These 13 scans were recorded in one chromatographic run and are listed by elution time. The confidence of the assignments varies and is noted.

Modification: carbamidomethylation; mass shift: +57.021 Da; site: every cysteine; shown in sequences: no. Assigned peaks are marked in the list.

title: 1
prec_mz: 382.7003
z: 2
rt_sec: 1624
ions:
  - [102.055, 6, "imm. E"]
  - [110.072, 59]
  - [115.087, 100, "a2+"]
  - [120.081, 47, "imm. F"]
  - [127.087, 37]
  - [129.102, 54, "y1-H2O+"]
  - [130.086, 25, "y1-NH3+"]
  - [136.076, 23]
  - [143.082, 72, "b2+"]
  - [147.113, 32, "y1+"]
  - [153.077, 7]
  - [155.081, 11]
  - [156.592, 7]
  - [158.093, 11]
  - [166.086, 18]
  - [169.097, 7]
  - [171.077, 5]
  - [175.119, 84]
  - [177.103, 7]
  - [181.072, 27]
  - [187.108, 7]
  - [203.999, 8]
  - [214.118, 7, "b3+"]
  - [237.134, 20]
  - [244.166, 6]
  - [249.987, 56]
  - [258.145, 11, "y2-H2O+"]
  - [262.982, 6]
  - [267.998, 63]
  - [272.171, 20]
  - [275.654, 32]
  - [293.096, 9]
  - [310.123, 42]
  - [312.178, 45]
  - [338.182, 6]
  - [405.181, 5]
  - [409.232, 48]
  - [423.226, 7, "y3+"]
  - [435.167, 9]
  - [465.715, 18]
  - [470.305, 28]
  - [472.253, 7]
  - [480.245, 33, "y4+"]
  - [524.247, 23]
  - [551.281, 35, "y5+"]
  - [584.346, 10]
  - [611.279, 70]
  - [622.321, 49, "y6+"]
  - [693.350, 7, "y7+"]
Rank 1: AAAAGFEK, good
PTMs: none
Explained intensity: 36%
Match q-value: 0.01
Order not shown by the fragments: F6-E7

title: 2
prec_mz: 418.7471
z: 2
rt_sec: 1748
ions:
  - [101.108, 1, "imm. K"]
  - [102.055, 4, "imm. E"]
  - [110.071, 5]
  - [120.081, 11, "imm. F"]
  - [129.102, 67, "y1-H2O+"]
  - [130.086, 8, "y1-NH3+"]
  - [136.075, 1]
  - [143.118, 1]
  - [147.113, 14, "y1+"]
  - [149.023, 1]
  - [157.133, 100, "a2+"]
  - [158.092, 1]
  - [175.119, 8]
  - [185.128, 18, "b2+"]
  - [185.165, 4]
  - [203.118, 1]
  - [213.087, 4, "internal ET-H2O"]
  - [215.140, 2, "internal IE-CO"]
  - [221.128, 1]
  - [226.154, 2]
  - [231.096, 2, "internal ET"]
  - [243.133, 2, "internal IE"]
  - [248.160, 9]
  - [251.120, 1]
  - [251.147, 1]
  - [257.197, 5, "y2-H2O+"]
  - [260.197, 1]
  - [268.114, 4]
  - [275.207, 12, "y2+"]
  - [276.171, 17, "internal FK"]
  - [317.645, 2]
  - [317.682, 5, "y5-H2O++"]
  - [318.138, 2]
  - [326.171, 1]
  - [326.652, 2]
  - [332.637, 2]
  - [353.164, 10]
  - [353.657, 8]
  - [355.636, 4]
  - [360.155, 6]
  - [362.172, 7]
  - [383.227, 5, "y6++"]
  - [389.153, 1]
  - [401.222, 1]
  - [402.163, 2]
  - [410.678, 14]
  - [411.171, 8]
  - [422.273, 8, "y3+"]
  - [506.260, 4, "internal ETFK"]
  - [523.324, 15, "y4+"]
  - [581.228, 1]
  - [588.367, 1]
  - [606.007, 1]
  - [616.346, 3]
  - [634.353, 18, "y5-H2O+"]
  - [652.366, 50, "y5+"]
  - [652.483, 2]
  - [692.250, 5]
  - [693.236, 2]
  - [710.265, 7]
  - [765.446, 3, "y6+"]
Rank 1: AIETFKK, firm
PTMs: none
Explained intensity: 74%
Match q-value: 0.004
Order not shown by the fragments: none

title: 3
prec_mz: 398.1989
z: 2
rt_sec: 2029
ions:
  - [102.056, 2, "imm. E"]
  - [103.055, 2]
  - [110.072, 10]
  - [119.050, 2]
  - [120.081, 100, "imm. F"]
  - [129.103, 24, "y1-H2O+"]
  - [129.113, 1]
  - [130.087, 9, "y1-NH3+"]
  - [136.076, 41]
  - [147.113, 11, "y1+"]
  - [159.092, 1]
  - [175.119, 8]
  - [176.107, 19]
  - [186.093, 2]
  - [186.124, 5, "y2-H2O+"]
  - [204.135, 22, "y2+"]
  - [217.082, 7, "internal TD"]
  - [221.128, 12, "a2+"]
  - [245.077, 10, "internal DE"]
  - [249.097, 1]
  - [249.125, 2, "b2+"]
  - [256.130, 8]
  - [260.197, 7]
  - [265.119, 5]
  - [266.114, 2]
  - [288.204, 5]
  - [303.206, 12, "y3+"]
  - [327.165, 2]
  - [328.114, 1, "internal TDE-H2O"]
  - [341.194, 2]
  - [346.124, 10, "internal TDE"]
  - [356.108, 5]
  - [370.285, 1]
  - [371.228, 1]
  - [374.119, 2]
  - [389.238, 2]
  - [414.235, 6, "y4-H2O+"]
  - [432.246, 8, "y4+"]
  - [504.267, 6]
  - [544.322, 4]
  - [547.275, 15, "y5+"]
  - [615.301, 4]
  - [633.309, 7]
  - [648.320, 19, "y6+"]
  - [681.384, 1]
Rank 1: FTDEVGK, firm
PTMs: none
Explained intensity: 64%
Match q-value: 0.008
Order not shown by the fragments: none

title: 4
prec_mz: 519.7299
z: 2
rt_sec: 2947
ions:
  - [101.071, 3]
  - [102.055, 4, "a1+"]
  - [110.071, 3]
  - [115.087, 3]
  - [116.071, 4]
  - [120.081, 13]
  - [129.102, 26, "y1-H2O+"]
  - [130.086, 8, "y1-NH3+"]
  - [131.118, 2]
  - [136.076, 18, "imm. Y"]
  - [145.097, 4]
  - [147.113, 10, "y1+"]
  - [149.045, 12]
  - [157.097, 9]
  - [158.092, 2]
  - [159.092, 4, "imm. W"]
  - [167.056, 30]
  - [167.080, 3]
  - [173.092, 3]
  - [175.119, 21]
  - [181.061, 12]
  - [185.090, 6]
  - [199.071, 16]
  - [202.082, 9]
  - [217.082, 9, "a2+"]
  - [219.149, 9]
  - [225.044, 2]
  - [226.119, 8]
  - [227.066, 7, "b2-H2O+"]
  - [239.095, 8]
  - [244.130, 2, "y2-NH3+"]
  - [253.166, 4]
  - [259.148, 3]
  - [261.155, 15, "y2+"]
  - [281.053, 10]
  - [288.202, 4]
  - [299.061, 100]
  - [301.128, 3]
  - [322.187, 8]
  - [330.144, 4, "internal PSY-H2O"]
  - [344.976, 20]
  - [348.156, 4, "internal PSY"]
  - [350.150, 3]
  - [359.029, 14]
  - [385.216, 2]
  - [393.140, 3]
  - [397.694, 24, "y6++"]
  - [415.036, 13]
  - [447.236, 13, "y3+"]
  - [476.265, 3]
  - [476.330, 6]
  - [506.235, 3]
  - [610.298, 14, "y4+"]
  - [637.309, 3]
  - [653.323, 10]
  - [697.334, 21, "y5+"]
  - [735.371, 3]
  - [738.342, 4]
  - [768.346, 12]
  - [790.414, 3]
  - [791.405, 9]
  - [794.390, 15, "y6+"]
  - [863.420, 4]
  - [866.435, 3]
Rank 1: EDPSYWNK, firm
PTMs: none
Explained intensity: 32%
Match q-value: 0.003
Order not shown by the fragments: E1-D2

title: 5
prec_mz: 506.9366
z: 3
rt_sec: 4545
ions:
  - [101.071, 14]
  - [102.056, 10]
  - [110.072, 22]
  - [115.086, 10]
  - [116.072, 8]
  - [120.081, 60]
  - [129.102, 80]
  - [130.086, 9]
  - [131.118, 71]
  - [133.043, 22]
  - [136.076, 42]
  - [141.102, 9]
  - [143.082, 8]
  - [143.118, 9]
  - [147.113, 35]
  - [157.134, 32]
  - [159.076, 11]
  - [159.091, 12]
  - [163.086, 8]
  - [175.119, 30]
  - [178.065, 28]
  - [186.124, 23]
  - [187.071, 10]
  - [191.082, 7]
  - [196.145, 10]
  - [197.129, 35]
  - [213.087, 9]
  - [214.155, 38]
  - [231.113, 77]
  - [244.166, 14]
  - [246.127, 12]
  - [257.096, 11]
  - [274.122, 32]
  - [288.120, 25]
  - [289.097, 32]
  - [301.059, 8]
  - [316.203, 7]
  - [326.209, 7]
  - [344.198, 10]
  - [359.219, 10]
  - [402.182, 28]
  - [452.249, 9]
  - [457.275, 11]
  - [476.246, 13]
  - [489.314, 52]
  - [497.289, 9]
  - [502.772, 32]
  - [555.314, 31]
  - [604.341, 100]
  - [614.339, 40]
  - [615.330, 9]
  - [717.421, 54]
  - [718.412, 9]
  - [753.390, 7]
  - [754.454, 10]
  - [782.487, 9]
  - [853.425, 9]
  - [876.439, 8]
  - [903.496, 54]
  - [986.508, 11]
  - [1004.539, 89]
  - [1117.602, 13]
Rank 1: unassigned

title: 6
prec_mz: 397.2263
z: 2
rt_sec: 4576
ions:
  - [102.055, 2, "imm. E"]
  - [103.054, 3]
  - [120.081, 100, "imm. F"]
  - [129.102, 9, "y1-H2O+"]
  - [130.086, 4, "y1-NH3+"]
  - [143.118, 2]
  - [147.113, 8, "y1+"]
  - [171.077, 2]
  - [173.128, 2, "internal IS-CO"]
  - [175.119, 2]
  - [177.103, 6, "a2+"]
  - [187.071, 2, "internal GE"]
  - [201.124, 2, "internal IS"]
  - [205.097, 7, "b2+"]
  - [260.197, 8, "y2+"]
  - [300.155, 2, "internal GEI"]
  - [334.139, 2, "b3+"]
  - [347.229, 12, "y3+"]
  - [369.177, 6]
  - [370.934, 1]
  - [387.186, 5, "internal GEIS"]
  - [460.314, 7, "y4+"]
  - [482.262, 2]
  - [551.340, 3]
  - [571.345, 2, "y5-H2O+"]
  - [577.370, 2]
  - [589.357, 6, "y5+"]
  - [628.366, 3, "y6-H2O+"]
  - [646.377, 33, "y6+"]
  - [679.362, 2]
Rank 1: FGEISLK, good
PTMs: none
Explained intensity: 90%
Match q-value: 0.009
Order not shown by the fragments: none

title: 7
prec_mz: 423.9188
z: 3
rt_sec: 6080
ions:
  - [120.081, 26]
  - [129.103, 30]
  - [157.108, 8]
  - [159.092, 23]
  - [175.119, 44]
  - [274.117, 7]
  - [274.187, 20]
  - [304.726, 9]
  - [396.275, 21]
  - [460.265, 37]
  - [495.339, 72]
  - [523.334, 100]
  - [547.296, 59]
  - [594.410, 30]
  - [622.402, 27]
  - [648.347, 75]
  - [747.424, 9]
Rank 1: not identified

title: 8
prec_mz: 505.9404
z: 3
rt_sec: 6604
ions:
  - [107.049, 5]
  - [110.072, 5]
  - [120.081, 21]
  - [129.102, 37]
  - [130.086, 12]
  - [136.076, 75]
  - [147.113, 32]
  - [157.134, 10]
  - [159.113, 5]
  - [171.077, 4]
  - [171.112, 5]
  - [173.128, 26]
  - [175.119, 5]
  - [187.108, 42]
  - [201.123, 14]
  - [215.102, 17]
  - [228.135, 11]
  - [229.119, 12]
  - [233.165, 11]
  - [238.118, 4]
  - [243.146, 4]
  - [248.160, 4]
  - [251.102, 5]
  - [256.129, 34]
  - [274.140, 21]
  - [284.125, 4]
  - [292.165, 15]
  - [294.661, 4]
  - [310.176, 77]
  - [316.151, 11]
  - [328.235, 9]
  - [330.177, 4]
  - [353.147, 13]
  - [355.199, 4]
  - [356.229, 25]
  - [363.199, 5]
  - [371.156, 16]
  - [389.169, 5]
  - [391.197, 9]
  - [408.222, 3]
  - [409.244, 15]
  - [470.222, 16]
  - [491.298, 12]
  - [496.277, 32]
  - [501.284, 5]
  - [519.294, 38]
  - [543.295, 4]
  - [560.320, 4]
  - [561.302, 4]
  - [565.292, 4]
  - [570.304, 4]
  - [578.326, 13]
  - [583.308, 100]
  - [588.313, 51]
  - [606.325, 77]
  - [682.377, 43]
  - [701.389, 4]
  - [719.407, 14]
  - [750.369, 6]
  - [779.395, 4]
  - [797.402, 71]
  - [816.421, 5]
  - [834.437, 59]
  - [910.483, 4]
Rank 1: no confident match

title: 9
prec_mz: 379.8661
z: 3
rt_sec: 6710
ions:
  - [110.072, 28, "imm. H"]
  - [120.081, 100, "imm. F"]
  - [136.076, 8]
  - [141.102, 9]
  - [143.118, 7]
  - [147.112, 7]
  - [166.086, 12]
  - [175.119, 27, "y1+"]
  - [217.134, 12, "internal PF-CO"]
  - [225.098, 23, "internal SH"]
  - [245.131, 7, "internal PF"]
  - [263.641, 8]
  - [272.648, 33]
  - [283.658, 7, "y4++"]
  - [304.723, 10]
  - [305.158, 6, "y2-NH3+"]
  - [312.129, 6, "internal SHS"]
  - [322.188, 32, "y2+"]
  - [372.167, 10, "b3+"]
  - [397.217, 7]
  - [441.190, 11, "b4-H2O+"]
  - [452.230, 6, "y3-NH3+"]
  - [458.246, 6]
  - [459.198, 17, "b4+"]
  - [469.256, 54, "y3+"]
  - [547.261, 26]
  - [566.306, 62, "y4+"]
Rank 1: FSHSIPFFR, firm
PTMs: none
Explained intensity: 75%
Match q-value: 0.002
Order not shown by the fragments: F1-H3

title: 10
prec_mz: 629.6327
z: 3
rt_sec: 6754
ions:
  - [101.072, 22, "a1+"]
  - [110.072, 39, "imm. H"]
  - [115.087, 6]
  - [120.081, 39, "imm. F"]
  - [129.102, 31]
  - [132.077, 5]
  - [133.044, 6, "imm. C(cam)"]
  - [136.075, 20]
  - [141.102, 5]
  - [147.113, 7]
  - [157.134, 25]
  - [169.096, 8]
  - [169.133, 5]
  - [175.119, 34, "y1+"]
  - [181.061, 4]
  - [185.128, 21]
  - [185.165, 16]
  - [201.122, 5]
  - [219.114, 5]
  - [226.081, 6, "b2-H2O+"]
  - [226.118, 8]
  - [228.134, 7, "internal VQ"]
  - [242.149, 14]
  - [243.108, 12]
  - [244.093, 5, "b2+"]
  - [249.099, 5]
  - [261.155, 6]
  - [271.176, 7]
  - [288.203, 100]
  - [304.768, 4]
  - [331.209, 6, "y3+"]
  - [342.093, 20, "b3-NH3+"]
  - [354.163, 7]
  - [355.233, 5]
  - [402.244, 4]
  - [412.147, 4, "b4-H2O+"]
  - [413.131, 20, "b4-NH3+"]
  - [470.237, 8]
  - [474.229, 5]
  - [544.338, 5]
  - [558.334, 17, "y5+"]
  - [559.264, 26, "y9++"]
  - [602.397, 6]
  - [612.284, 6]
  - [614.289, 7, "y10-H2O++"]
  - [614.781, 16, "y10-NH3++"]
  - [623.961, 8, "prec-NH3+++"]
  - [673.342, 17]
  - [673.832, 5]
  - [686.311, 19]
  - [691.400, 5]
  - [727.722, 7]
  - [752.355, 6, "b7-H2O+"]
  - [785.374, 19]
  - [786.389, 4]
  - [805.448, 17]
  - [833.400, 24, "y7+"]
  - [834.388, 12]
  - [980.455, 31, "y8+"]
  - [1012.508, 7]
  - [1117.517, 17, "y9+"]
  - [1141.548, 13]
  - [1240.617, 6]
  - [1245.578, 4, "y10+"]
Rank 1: QDDALVQHFCDQVGVR, firm
PTMs: only the fixed ones
Explained intensity: 42%
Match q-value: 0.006
Order not shown by the fragments: Q1-D2, D3-V6, C10-D11, Q12-V13, G14-V15
Apparently also in the isolation window: LATSGFAVENIVSEHGEK (3+, m/z 629.99): y1+ at 147.113; b2+ at 185.128; y4+ at 470.237; y6+ at 686.311; y7+ at 785.374; y9+ at 1012.508; y10+ at 1141.548; y11+ at 1240.617

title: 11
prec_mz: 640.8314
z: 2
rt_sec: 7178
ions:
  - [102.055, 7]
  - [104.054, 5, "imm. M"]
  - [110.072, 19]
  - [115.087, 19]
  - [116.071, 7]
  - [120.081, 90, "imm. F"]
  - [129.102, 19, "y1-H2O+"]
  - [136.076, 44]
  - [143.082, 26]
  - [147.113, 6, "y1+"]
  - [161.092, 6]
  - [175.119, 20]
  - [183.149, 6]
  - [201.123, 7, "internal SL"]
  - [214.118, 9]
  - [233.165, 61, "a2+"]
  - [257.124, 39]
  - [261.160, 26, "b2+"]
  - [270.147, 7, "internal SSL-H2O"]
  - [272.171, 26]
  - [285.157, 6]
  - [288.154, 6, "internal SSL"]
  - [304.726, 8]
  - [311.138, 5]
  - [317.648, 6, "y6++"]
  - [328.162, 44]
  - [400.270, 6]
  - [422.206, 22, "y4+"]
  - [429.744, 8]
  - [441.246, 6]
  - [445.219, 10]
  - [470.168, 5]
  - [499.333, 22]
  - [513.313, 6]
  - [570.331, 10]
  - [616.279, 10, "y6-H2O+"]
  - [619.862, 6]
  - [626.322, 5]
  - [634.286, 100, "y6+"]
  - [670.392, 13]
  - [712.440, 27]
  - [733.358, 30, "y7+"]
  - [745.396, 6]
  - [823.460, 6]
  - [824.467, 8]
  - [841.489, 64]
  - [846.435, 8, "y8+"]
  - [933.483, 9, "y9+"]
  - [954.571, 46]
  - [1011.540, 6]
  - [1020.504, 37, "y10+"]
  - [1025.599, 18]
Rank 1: LFSSLVPDGSMK, firm
PTMs: none
Explained intensity: 44%
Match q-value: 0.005
Order not shown by the fragments: L1-F2, P7-D8, G9-M11

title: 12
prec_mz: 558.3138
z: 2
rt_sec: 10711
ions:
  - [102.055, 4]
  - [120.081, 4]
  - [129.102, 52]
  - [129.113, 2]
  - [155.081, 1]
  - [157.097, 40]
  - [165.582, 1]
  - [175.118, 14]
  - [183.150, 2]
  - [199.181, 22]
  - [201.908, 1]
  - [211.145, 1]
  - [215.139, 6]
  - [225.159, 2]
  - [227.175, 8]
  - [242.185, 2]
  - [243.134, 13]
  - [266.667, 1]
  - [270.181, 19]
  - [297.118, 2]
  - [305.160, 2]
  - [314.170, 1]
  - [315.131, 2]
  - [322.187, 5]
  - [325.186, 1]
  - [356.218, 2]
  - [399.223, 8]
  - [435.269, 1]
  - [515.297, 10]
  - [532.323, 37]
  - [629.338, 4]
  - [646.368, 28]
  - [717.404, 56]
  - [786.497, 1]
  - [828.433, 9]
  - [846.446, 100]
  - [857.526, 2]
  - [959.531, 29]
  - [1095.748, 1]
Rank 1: none found

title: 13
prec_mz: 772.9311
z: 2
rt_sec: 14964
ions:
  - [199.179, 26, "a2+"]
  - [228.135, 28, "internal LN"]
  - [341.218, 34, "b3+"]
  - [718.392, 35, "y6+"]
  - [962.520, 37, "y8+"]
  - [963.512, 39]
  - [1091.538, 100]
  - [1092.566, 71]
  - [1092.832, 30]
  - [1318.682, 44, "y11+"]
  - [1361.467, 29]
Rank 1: LLNLEMLVMEIAR, good
PTMs: none
Explained intensity: 43%
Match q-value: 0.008
Order not shown by the fragments: L4-E5, M6-L7, V8-R13

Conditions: The proteins had been digested by trypsin. Acquisition instrument: Q Exactive.